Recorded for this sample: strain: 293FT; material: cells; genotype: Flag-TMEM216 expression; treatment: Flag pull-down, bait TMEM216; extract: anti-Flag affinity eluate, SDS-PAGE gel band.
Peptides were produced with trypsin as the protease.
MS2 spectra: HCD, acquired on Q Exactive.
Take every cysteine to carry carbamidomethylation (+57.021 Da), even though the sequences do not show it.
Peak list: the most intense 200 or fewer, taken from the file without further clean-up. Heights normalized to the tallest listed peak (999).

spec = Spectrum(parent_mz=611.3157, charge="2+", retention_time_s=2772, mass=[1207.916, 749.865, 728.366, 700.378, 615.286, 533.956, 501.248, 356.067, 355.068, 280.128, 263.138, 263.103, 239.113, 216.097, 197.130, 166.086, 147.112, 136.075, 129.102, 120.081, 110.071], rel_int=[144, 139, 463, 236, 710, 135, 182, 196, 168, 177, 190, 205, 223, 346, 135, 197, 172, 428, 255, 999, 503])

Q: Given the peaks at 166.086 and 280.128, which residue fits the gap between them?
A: They sit 114.042 apart, and that matches asparagine (N) (residue mass 114.043).

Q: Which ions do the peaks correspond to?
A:
imm. H: 110.071
imm. F: 120.081
imm. Y: 136.075
y1: 166.086
internal TN: 216.097
b2: 239.113
y2-NH3: 263.103
internal VY: 263.138
y2: 280.128
b4: 501.248
b5: 615.286
a6: 700.378
b6: 728.366

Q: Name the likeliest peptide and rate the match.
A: HTVYNIITNF
Estimated probability: 0.99

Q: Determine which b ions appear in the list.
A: b2, b4, b5 and b6.

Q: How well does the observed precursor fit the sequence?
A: The calculated m/z equals 611.3168; accordingly, the error equals -1.7 ppm.

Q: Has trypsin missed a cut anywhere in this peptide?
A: No site was missed.